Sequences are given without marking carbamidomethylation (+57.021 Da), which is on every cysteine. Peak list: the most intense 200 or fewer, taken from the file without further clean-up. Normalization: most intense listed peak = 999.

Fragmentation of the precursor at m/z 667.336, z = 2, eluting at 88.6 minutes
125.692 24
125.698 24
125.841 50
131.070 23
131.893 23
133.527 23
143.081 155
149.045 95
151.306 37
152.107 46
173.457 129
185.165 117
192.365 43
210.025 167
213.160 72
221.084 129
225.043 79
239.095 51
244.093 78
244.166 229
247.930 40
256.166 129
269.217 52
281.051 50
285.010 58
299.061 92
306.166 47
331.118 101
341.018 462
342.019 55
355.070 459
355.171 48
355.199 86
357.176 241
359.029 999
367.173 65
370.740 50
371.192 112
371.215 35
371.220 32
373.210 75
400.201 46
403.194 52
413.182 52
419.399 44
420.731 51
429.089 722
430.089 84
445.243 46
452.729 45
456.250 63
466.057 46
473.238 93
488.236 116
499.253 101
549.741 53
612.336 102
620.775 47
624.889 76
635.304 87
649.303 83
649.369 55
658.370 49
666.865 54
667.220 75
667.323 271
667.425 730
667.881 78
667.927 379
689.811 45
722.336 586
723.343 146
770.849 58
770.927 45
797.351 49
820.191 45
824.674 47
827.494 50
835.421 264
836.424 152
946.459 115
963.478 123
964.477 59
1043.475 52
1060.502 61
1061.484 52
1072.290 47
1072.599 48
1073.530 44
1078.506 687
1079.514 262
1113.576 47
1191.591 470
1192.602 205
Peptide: (+43.01)-VIDQLSFDEPK
How sure: tentative, 55%
Competing matches: none close
Precursor neutral mass: 1332.657 Da
Assigned peaks: {"244.166": "y2", "373.210": "y3", "488.236": "y4", "635.304": "y5", "722.336": "y6", "835.421": "y7", "963.478": "y8", "1078.506": "y9", "1191.591": "y10", "143.081": "b1", "256.166": "b2", "371.192": "b3", "499.253": "b4", "612.336": "b5", "355.199": "y3-H2O", "946.459": "y8-NH3", "473.238": "y8-H2O^2", "1060.502": "y9-H2O", "1061.484": "y9-NH3", "357.176": "internal-IDQ", "723.343": "y6 13C", "836.424": "y7 13C", "964.477": "y8 13C", "1079.514": "y9 13C", "1192.602": "y10 13C"}

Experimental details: The biological material was derived from Dehalococcoides mccartyi CBDB1. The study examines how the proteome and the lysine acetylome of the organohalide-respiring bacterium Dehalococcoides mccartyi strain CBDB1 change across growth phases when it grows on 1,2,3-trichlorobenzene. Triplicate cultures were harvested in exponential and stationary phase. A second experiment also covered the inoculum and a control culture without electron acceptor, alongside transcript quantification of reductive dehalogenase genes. The sample: strain: CBDB1; material: cells; medium: carbonate-buffered synthetic medium with acetate, hydrogen and 1,2,3-trichlorobenzene. Peptides were produced with trypsin as the protease.